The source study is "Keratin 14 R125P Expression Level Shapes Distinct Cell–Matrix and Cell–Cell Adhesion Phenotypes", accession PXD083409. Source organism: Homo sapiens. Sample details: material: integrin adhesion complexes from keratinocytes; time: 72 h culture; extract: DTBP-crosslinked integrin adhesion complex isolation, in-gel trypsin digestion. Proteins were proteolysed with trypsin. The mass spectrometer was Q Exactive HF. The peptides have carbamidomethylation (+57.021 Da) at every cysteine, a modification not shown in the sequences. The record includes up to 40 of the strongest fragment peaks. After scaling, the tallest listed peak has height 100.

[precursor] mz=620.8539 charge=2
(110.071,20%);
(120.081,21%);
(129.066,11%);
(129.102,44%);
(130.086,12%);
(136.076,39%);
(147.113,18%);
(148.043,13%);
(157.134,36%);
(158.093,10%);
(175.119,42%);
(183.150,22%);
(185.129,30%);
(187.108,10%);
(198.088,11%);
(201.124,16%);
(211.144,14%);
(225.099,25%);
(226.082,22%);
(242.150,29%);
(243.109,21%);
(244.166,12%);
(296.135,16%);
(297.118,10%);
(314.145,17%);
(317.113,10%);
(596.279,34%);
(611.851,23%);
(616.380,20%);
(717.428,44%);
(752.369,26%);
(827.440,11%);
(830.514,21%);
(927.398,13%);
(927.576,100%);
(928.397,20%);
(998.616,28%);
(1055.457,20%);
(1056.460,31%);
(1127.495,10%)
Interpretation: QNAPLTSIQIR
Reliability: 99%
PTMs: none
Molecular formula: C53H93N17O17
Cleavages seen: 6 of 10
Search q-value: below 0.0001
From protein: Protein NEDD1 (NEDD1, Q8NHV4)
Location: 580-590
Taxon: Homo sapiens
Precursor neutral mass: 1239.693 Da
Stretches of unproven order: Q1-N2, S7-I10
Matched peaks:
m/z 158.093: y1-NH3
m/z 175.119: y1
m/z 183.150: internal PL-CO
m/z 201.124: internal SI
m/z 211.144: internal PL
m/z 225.099: b2-H2O
m/z 226.082: b2-NH3
m/z 242.150: internal IQ
m/z 243.109: b2
m/z 296.135: b3-H2O
m/z 297.118: b3-NH3
m/z 314.145: b3
m/z 611.851: precursor-H2O^2
m/z 616.380: y5
m/z 717.428: y6
m/z 830.514: y7
m/z 927.576: y8
m/z 998.616: y9